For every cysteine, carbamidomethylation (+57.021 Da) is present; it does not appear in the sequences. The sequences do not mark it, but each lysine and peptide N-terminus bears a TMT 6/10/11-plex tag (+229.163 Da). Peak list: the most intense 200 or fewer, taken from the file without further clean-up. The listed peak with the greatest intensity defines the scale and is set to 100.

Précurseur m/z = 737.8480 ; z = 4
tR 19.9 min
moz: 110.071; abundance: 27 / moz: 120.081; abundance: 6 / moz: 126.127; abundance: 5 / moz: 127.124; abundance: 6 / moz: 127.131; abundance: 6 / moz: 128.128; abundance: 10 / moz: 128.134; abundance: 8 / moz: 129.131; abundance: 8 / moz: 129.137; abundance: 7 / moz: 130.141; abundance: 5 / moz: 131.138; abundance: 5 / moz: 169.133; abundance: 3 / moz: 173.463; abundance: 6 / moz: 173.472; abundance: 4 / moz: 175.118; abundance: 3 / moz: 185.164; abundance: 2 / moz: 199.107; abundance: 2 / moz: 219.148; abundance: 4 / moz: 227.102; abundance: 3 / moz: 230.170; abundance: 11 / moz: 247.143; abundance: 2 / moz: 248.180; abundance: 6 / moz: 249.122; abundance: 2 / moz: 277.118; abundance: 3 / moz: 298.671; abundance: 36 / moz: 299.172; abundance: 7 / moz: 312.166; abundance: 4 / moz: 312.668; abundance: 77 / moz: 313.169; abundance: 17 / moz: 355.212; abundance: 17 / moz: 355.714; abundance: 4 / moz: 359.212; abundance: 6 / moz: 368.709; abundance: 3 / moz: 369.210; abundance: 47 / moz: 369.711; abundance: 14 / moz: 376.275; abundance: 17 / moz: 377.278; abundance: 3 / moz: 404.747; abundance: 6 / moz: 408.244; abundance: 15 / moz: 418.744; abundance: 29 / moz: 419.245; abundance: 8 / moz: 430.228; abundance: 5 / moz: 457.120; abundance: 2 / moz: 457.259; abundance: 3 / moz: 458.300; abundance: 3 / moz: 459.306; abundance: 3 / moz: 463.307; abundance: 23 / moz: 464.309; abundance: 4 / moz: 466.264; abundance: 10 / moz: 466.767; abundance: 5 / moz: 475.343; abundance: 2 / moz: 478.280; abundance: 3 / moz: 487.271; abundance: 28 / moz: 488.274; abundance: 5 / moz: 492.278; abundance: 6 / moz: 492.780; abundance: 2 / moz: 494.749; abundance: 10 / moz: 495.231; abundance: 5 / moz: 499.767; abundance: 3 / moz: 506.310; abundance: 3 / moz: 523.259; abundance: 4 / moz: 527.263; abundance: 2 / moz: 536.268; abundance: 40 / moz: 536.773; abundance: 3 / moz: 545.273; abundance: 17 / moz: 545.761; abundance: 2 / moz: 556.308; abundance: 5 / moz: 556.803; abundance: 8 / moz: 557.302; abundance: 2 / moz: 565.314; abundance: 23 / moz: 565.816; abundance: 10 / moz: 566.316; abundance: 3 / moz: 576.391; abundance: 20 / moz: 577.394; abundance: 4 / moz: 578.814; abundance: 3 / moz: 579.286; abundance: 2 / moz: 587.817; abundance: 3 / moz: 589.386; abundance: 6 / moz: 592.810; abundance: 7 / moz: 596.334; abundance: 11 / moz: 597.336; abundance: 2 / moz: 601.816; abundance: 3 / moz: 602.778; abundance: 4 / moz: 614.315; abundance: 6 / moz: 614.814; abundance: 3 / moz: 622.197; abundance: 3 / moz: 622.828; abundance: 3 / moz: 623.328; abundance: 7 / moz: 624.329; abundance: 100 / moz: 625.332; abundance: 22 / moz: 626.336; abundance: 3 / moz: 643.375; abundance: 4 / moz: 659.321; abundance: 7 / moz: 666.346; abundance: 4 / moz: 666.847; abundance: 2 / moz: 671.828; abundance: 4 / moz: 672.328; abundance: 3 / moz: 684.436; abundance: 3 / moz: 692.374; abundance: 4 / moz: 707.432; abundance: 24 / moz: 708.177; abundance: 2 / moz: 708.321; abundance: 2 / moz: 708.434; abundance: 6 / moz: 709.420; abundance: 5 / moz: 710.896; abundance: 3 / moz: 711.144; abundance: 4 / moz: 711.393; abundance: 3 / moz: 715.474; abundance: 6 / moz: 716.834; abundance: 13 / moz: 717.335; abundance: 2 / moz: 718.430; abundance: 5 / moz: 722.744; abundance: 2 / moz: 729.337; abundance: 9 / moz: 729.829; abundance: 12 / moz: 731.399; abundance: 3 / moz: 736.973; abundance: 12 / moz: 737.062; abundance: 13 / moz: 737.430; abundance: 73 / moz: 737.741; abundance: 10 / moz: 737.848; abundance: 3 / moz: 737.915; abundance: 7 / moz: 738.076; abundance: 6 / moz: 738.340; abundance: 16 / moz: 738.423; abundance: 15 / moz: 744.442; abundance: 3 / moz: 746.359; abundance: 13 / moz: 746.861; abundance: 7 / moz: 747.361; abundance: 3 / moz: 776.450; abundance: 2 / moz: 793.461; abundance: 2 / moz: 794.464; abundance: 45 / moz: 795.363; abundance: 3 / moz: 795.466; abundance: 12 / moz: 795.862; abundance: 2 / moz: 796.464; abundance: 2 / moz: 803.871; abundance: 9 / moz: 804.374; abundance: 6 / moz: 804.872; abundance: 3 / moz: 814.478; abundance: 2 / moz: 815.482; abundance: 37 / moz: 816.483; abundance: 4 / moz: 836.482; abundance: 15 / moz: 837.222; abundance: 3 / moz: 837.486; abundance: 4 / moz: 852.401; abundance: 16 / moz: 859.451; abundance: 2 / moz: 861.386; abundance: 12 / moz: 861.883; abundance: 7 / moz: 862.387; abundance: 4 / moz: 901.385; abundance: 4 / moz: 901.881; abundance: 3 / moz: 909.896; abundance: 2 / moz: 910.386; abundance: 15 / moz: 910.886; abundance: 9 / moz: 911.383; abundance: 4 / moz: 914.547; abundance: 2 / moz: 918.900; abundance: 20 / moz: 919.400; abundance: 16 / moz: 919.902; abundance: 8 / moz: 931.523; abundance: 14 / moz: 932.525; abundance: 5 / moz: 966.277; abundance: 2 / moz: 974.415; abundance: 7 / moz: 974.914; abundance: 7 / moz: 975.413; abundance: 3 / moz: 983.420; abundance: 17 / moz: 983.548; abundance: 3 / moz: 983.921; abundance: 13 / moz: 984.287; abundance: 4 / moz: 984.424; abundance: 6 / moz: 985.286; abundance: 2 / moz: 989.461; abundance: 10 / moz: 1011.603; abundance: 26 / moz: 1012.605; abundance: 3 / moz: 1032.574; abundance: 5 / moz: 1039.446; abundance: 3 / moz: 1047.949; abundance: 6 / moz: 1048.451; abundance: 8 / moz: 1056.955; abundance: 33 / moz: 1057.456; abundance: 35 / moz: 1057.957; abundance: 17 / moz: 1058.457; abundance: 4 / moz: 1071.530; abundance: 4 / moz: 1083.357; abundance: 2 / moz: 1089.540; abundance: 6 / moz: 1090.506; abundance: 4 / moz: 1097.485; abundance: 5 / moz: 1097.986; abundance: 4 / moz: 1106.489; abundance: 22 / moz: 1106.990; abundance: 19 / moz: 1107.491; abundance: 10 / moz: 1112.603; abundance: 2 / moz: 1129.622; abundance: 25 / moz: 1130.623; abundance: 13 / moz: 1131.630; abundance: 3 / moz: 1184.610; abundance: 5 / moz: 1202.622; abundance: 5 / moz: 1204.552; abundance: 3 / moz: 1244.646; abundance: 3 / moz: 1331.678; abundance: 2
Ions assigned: y1 (376.275), y2 (463.307), y3 (576.391), y4 (707.432), y5 (794.464), y6 (931.523), y6++ (466.264), y7 (1032.574), y8 (1129.622), y8++ (565.314), y9 (1244.646), y9++ (622.828), y10 (1331.678), y10++ (666.346), y11++ (746.359), y12++ (803.871), y13++ (861.386), y14++ (918.900), y15++ (983.420), y16++ (1056.955), y17++ (1106.489), b1 (359.212), b2 (487.271), b3 (624.329), b3++ (312.668), b4++ (369.210), b5 (836.482), b5++ (418.744), b6 (983.548), b6++ (492.278), b7++ (556.803), b8++ (614.315), b9++ (671.828), b10++ (729.337), b13++ (910.386), y5-H2O (776.450), y6-H2O++ (457.259), y8-H2O++ (556.308), y12-NH3++ (795.363), y14-H2O++ (909.896), y15-H2O++ (974.415), y16-H2O++ (1047.949), y17-H2O++ (1097.485), b13-H2O++ (901.385), a3 (596.334), parent++++ (737.848), internal PT (199.107), internal VF-CO (219.148), internal VF (247.143), internal FE-CO (249.122), internal FE (277.118), internal QHIV (478.280), imm(H) (110.071), imm(F) (120.081), tag ion (230.170), reporter (126.127), reporter (127.124), reporter (127.131), reporter (128.128), reporter (128.134), reporter (129.131), reporter (129.137), reporter (130.141), reporter (131.138), b3++ iso1 (313.169), b4++ iso1 (369.711), y1 iso1 (377.278), b5++ iso1 (419.245), y2 iso1 (464.309), y6++ iso1 (466.767), b2 iso1 (488.274), b6++ iso1 (492.780), b7++ iso1 (557.302), y8++ iso1 (565.816), y8++ iso2 (566.316), y3 iso1 (577.394), a3 iso1 (597.336), b8++ iso1 (614.814), b3 iso1 (625.332), b3 iso2 (626.336), y10++ iso1 (666.847), b9++ iso1 (672.328), y4 iso1 (708.434), y11++ iso1 (746.861), y11++ iso2 (747.361), y5 iso1 (795.466), y12-NH3++ iso1 (795.862), y5 iso2 (796.464), y12++ iso1 (804.374), y12++ iso2 (804.872), b5 iso1 (837.486), y13++ iso1 (861.883), y13++ iso2 (862.387), b13-H2O++ iso1 (901.881), b13++ iso1 (910.886), b13++ iso2 (911.383), y14++ iso1 (919.400), y14++ iso2 (919.902), y6 iso1 (932.525), y15-H2O++ iso1 (974.914), y15-H2O++ iso2 (975.413), y15++ iso1 (983.921), y15++ iso2 (984.424), y16-H2O++ iso1 (1048.451), y16++ iso1 (1057.456), y16++ iso2 (1057.957), y16++ iso3 (1058.457), y17-H2O++ iso1 (1097.986), y17++ iso1 (1106.990), y17++ iso2 (1107.491), y8 iso1 (1130.623), y8 iso2 (1131.630)
Hits:
  EQHIVFEDDDCSDPTHSMLSK - confident
Mods: only the fixed ones
Chemical formula: C119[13C]8H196N30[15N]2O44S2
Precursor error: -3.5 ppm
Matched intensity: 65%
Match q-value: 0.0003
Measured neutral mass: 2947.363 Da

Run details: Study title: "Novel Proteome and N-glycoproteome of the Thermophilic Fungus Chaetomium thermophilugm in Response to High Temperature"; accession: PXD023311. The biological material was derived from Thermochaetoides thermophila. Sample conditions: strain: CGMCC 3.17990; material: mycelium; medium: CCM medium; time: 3 days growth; temperature: 30, 50 and 55 °C mixed in one TMT set; fraction: 4. enzyme=trypsin. Mass spectrometer: Q Exactive Plus. Fragmentation method: HCD.